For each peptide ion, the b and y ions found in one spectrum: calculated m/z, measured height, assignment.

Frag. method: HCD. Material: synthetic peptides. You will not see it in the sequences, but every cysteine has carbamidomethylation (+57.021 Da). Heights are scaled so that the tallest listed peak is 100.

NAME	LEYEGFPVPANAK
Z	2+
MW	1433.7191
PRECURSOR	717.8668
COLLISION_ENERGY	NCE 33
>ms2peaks
  147.113 (4) y1
  218.150 (4) y2
  243.134 (35) b2
  332.193 (9) y3
  348.706 (1) y7²⁺
  403.230 (3) y4
  406.197 (6) b3
  500.283 (100) y5
  592.261 (1) b5
  599.351 (4) y6
  696.404 (48) y7
  843.472 (6) y8
  900.494 (13) y9
  1029.536 (5) y10
  1192.600 (5) y11

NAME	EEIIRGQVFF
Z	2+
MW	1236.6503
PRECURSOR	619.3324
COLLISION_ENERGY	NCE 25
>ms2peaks
  166.086 (32) y1
  259.092 (14) b2
  313.155 (61) y2
  372.177 (5) b3
  412.223 (2) y3
  413.725 (5) b7²⁺
  463.259 (13) b8²⁺
  536.793 (5) b9²⁺
  641.362 (5) b5
  698.383 (2) b6
  753.404 (12) y6
  826.442 (22) b7
  866.488 (15) y7
  925.510 (100) b8
  979.572 (17) y8
  1072.579 (31) b9

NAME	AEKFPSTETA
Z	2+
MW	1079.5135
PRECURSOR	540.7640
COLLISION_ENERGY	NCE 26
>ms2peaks
  191.103 (100) y2
  201.087 (34) b2
  320.145 (5) y3
  329.182 (15) b3
  381.195 (3) b7²⁺
  421.193 (2) y4
  445.716 (19) b8²⁺
  476.250 (42) b4
  496.240 (30) b9²⁺
  508.225 (3) y5
  573.303 (8) b5
  605.278 (37) y6
  660.335 (9) b6
  752.346 (22) y7
  761.383 (17) b7
  880.441 (49) y8
  890.425 (70) b8
  991.473 (6) b9
  1009.484 (5) y9

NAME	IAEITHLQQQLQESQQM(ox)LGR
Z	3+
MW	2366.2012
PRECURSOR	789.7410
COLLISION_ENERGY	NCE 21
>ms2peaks
  175.119 (10) y1
  185.128 (16) b2
  232.140 (43) y2
  310.663 (3) y5²⁺
  314.171 (10) b3
  345.224 (25) y3
  374.692 (5) y6²⁺
  418.208 (11) y7²⁺
  427.255 (3) b4
  453.756 (2) b8²⁺
  482.729 (11) y8²⁺
  492.260 (25) y4
  517.785 (11) b9²⁺
  528.303 (2) b5
  546.759 (21) y9²⁺
  581.814 (100) b10²⁺
  603.301 (20) y10²⁺
  620.318 (36) y5
  638.356 (61) b11²⁺
  665.362 (5) b6
  667.330 (10) y11²⁺
  702.386 (52) b12²⁺
  731.359 (16) y12²⁺
  748.377 (26) y6
  766.907 (57) b13²⁺
  795.389 (3) y13²⁺
  810.423 (15) b14²⁺
  835.409 (64) y7
  851.931 (2) y14²⁺
  874.452 (8) b15²⁺
  906.504 (26) b8
  920.460 (3) y15²⁺
  938.482 (15) b16²⁺
  964.452 (64) y8
  970.984 (7) y16²⁺
  1011.999 (18) b17²⁺
  1027.526 (5) y17²⁺
  1034.563 (18) b9
  1068.541 (15) b18²⁺
  1092.510 (64) y9
  1097.052 (3) b19²⁺
  1127.566 (7) y19²⁺
  1162.621 (23) b10
  1205.594 (11) y10
  1275.706 (20) b11
  1333.653 (2) y11
  1403.764 (7) b12
  1532.807 (3) b13

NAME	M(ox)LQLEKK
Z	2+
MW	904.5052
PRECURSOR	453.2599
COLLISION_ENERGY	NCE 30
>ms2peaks
  147.113 (99) y1
  261.127 (34) b2
  275.208 (100) y2
  379.742 (9) y6²⁺
  389.185 (58) b3
  404.250 (18) y3
  517.334 (54) y4
  645.393 (91) y5
  758.477 (35) y6

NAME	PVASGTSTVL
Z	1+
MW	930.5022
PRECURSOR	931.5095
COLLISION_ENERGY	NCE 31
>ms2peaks
  197.128 (76) b2
  268.166 (100) b3
  355.198 (51) b4
  412.219 (36) b5
  513.267 (58) b6
  600.299 (24) b7
  701.346 (31) b8
  800.415 (20) b9

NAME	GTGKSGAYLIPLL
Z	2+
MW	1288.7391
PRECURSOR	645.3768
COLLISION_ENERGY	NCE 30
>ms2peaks
  132.102 (2) y1
  245.186 (12) y2
  342.239 (100) y3
  344.193 (2) b4
  418.219 (3) b9²⁺
  431.225 (2) b5
  455.323 (3) y4
  474.761 (1) b10²⁺
  488.246 (1) b6
  523.287 (2) b11²⁺
  559.283 (4) b7
  722.347 (9) b8
  835.431 (19) b9
  948.515 (38) b10

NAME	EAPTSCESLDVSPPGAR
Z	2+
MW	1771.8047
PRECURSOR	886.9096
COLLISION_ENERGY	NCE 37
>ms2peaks
  175.119 (21) y1
  201.087 (9) b2
  246.156 (3) y2
  298.140 (7) b3
  303.178 (8) y3
  399.187 (2) b4
  400.230 (19) y4
  497.283 (100) y5
  584.315 (71) y6
  683.383 (76) y7
  786.870 (2) y15²⁺
  798.410 (54) y8
  911.495 (25) y9
  998.527 (55) y10
  1127.569 (28) y11
  1287.600 (27) y12
  1374.632 (36) y13
  1475.679 (13) y14
  1572.732 (6) y15